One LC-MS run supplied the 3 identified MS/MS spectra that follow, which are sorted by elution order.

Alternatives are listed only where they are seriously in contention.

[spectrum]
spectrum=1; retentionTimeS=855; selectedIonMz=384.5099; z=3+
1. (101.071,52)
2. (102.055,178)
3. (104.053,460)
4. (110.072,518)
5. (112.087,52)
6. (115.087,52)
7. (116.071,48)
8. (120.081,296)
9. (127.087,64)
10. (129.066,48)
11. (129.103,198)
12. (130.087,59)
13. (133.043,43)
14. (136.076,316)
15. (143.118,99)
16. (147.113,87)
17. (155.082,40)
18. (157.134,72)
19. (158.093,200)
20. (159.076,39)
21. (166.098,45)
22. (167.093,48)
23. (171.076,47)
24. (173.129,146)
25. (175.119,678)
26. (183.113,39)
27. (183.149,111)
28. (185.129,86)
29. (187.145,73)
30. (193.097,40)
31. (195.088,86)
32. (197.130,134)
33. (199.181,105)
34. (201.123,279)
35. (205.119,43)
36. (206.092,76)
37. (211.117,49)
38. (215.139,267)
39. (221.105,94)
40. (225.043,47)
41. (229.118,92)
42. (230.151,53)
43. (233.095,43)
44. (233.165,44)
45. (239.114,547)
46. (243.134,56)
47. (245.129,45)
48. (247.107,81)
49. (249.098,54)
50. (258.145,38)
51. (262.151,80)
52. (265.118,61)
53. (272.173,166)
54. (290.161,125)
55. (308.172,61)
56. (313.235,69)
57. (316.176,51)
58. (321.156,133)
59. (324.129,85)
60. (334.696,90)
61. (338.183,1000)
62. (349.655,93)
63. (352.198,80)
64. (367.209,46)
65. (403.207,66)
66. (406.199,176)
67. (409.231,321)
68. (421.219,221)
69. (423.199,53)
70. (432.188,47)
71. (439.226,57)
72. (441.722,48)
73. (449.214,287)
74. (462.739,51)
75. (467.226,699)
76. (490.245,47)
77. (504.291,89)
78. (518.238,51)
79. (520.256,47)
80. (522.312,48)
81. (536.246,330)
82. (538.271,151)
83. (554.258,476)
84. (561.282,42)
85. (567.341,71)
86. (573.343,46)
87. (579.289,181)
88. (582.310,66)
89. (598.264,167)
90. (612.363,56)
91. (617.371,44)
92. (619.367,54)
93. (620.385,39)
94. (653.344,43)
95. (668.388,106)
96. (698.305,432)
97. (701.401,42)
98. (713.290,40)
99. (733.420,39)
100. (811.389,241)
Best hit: HTLSDMEYR
Conf.: 0.99
Alternatives: n/a
Mods: none
Calculated monoisotopic mass: 1150.5077 Da
Intensity explained: 55%
Backbone bonds with an ion: 7 of 8
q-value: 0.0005
Matched peaks: 175.119 (y1), 338.183 (y2), 467.226 (y3), 598.264 (y4), 713.290 (y5), 239.114 (b2), 352.198 (b3), 439.226 (b4), 554.258 (b5), 158.093 (y1-NH3), 321.156 (y2-NH3), 449.214 (y3-H2O), 221.105 (b2-H2O), 421.219 (b4-H2O), 536.246 (b5-H2O), 211.117 (a2), 173.129 (int LS-CO), 183.113 (int LS-H2O), 187.145 (int TL-CO), 197.130 (int TL-H2O), 201.123 (int LS), 215.139 (int TL), 102.055 (imm. E), 104.053 (imm. M), 110.072 (imm. H), 112.087 (imm. R-NH3), 136.076 (imm. Y)

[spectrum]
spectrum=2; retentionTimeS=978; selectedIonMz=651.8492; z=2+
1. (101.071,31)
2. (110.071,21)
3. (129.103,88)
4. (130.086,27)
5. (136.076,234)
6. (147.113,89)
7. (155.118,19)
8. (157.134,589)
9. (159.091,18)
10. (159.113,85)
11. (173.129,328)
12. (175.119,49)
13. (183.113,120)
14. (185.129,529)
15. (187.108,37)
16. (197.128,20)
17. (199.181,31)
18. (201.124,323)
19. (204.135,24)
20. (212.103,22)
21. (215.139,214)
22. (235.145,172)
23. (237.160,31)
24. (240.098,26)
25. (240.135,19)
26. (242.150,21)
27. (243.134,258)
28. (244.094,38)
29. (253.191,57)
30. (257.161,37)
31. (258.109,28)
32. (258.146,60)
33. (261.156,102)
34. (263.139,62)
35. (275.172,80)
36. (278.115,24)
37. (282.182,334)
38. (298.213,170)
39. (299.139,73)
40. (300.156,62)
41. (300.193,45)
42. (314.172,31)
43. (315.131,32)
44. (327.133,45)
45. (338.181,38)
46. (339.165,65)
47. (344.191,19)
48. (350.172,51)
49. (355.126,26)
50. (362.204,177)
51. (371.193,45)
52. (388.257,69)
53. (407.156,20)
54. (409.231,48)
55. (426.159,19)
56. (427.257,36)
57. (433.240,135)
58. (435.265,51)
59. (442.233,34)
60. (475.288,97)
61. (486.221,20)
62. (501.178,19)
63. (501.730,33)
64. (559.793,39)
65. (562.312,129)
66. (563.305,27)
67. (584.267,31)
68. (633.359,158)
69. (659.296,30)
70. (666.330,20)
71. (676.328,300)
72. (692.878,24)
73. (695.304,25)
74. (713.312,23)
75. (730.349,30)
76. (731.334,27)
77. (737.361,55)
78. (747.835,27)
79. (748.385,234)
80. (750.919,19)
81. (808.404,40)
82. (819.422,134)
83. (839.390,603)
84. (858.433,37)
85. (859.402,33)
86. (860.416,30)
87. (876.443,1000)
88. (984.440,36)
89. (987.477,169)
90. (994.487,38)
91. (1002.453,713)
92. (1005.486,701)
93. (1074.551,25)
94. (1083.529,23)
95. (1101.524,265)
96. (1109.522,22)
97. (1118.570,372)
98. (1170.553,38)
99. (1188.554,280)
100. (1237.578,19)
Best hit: AIIEGADASSLQK
Conf.: 0.99
Alternatives: n/a
Mods: none
Calculated monoisotopic mass: 1301.6827 Da
Intensity explained: 48%
Backbone bonds with an ion: 10 of 12
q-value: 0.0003
Matched peaks: 147.113 (y1), 275.172 (y2), 388.257 (y3), 475.288 (y4), 633.359 (y6), 748.385 (y7), 819.422 (y8), 876.443 (y9), 1005.486 (y10), 1118.570 (y11), 559.793 (y11++), 185.129 (b2), 298.213 (b3), 427.257 (b4), 129.103 (y1-H2O), 130.086 (y1-NH3), 257.161 (y2-H2O), 258.146 (y2-NH3), 858.433 (y9-H2O), 987.477 (y10-H2O), 157.134 (a2), 215.139 (int IE-CO), 240.098 (int EGA-H2O), 242.150 (int LQ), 243.134 (int IE), 244.094 (int GAD), 258.109 (int EGA), 300.156 (int IEG), 315.131 (int GADA), 371.193 (int IEGA), 101.071 (imm. Q)
Probable second peptide in the scan: ISVYYNEATGGK [z=2] - 201.124 (b2), 204.135 (y2), 261.156 (y3), 300.193 (b3), 362.204 (y4), 433.240 (y5), 676.328 (y7), 839.390 (y8), 1002.453 (y9), 1101.524 (y10), 1188.554 (y11)

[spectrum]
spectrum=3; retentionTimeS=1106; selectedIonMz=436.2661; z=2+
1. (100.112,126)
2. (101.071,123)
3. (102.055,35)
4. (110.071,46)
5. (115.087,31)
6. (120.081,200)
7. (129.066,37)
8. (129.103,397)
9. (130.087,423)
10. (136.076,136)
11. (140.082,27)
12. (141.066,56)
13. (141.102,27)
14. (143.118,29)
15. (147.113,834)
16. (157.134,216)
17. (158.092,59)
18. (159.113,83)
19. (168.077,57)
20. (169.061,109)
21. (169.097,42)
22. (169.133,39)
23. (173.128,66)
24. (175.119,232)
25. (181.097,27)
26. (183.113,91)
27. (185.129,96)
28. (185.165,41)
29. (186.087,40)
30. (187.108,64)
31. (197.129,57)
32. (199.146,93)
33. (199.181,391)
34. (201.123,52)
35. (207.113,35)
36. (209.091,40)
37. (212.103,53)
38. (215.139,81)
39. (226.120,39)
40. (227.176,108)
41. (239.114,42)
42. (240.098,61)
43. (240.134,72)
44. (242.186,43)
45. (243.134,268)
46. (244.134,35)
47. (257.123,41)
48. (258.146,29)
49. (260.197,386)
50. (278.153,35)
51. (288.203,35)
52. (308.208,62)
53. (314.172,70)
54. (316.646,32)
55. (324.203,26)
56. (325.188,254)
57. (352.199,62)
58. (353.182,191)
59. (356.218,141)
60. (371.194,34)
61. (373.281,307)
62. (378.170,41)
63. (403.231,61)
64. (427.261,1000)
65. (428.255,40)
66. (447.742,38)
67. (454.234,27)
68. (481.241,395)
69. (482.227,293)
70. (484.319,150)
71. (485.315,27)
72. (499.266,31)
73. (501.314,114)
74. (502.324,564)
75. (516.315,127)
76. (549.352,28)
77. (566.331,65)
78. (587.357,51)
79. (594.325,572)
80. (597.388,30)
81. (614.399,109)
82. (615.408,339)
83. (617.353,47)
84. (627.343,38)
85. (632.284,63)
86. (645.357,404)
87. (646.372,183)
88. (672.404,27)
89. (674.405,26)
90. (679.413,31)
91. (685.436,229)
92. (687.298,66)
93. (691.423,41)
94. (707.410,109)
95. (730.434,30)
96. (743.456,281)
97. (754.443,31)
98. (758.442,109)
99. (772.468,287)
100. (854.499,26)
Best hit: QGALELIK
Conf.: 0.98
Alternatives: n/a
Mods: none
Calculated monoisotopic mass: 870.5175 Da
Intensity explained: 62%
Backbone bonds with an ion: 6 of 7
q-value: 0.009
Matched peaks: 147.113 (y1), 260.197 (y2), 373.281 (y3), 502.324 (y4), 615.408 (y5), 308.208 (y5++), 186.087 (b2), 257.123 (b3), 129.103 (y1-H2O), 130.087 (y1-NH3), 242.186 (y2-H2O), 484.319 (y4-H2O), 168.077 (b2-H2O), 169.061 (b2-NH3), 239.114 (b3-H2O), 240.098 (b3-NH3), 352.199 (b4-H2O), 353.182 (b4-NH3), 481.241 (b5-H2O), 482.227 (b5-NH3), 594.325 (b6-H2O), 707.410 (b7-H2O), 101.071 (a1), 158.092 (a2), 427.261 (parent-H2O++), 129.066 (int GA), 157.134 (int AL-CO), 185.129 (int AL), 199.181 (int LI-CO), 215.139 (int LE-CO), 227.176 (int LI), 243.134 (int LE), 314.172 (int ALE), 356.218 (int LEL), 371.194 (int GALE), 102.055 (imm. E)

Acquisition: Protein digestion was performed with trypsin. Acquisition was done on Q Exactive.